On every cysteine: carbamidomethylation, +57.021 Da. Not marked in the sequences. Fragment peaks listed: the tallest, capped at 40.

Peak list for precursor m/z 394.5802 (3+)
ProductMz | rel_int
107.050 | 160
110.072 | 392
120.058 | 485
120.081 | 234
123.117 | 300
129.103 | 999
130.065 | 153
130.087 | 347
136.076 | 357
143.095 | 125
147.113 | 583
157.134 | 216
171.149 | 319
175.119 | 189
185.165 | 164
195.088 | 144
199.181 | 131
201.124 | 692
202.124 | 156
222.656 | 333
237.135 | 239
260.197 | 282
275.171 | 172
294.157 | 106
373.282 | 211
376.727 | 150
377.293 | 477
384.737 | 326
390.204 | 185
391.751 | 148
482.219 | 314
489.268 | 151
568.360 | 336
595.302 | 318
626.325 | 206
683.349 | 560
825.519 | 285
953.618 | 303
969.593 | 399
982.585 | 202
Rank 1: DLKPQNILLK
Probability: 99%
Next best: nothing close
Formula: C54H96N14O15
Calculated mass: 1180.7180 Da
Error: +0.7 ppm
Bond coverage: 5 of 9
Precursor neutral mass: 1180.719 Da
Residues the ladder does not order: D1-L2, P4-I7
Fragment matches: 147.113 -> y1, 260.197 -> y2, 373.282 -> y3, 825.519 -> y7, 953.618 -> y8, 129.103 -> y1-H2O, 130.087 -> y1-NH3, 201.124 -> a2

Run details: Sample source (organism): Trypanosoma brucei. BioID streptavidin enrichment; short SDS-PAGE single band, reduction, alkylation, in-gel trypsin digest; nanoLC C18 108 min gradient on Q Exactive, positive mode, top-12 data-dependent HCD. Sample details: material: cells; time: bloodstream form. Proteolysis: trypsin. Data were collected on Q Exactive. Where isotope peaks gave a fragment's charge, it was converted to its singly charged m/z.